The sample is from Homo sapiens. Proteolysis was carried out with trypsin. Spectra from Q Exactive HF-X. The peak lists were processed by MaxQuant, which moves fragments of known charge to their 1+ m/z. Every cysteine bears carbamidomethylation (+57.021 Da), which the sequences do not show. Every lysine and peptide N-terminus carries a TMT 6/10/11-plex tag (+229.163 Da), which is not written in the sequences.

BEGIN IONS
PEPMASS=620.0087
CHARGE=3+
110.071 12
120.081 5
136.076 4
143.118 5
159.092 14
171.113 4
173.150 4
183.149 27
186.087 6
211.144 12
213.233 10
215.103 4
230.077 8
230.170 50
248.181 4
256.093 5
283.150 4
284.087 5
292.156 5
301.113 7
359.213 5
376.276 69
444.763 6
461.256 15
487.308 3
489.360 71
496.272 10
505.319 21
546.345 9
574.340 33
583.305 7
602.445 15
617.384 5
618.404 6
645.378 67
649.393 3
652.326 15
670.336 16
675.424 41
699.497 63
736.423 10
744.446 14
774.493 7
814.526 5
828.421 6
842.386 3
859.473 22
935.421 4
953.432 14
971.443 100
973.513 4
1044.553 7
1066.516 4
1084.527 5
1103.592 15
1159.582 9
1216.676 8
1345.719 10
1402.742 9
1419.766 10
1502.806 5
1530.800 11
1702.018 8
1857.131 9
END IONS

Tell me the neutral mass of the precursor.
Mass (neutral) 1857.004 Da, computed as (m/z − 1.00728) × 3.

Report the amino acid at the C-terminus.
K = lysine.

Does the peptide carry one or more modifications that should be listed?
No, none.

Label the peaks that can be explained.
b6 971.443, y1 376.276, tag ion 230.170, y4 675.424, y2 505.319, b4 670.336, b4-18 652.326, imm. W 159.092, b6-18 953.432, imm. H 110.071, b2 496.272, y10-17 1345.719, b3 583.305, y5 774.493, y3 618.404, b3^2+ 292.156, b7 1084.527, b1 359.213, b7-18 1066.516, b3-18^2+ 283.150, y2-18 487.308

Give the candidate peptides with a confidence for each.
- EHSSWDLVGLEK (99%)

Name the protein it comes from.
Receptor-type tyrosine-protein phosphatase F (PTPRF, P10586), residues 665 to 676.

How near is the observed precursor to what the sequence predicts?
The error is +0.2 ppm, given a calculated m/z of 620.0085.

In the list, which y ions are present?
y1, y2, y3, y4 and y5.